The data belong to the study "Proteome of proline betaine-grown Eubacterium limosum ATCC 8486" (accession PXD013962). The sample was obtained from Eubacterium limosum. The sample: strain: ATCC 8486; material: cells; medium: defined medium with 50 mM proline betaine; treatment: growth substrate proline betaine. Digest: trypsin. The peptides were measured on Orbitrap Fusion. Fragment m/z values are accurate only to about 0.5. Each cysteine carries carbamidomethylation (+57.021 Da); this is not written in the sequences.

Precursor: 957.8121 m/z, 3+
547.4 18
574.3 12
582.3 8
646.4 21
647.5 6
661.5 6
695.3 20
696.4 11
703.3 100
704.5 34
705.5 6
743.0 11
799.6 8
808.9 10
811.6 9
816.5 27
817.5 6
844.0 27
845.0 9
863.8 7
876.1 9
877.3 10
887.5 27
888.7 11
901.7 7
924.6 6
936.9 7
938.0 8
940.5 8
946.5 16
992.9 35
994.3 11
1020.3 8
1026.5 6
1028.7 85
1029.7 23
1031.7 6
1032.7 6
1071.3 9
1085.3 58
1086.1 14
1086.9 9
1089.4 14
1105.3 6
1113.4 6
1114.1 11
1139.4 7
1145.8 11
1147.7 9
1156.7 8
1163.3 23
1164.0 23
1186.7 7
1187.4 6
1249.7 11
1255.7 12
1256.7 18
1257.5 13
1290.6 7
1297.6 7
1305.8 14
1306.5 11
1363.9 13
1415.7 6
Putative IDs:
#1 LNPQEISNEMVCSIANLAALGVDGIDK | very likely
PTMs: only the fixed ones
Formula: C121H203N33O43S2
Calculated monoisotopic mass: 2870.4154 Da
Matched intensity: 65%
Bonds covered: 13 of 26
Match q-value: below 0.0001
Observed mass: 2870.414 Da
Matched peaks: y5+ = 547.4, b5+ = 582.3, y6+ = 646.4, y6+ isotope = 647.5, b6+ = 695.3, b6+ isotope = 696.4, y7+ = 703.3, y7+ isotope = 704.5, b13-H2O++ = 743.0, y8+ = 816.5, y8+ isotope = 817.5, b15++ = 844.0, y9+ = 887.5, y9+ isotope = 888.7, y10-H2O+ = 940.5, b18++ = 992.9, b19++ = 1028.7, b20++ = 1085.3, y21++ = 1089.4, y22++ = 1145.8, b10+ = 1156.7, b22++ = 1163.3, b11+ = 1255.7, y13+ = 1256.7, y13+ isotope = 1257.5, b25++ = 1305.8, b12+ = 1415.7